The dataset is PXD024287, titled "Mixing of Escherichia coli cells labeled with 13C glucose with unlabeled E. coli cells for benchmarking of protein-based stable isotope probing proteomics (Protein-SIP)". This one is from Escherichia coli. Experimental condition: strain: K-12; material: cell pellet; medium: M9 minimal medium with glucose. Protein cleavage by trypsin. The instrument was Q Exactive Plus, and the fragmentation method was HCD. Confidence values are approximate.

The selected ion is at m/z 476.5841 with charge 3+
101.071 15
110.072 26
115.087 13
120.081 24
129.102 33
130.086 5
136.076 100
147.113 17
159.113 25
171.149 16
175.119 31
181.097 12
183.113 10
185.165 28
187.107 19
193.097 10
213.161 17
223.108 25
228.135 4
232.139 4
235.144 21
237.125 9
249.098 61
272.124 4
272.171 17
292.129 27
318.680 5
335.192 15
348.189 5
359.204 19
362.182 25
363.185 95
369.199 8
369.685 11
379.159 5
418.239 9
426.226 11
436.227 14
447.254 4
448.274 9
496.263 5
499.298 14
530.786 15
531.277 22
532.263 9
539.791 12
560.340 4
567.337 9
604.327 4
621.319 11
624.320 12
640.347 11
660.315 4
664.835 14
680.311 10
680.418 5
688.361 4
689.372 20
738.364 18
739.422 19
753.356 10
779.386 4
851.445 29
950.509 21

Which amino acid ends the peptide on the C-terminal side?
Arginine (R).

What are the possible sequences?
VSYQVLNQHSPR (firm, 99%)

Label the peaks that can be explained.
imm Y: 136.076
y1: 175.119
y7: 851.445
imm H: 110.072
a2: 159.113
y9-NH3++: 531.277
y8: 950.509
b2: 187.107
y3: 359.204
y6: 738.364
y2: 272.171
y9-H2O++: 530.786
imm Q: 101.071
y11++: 664.835
y9++: 539.791
y5: 624.320
y10++: 621.319
y7++: 426.226
y6++: 369.685
y4: 496.263
internal SYQ: 379.159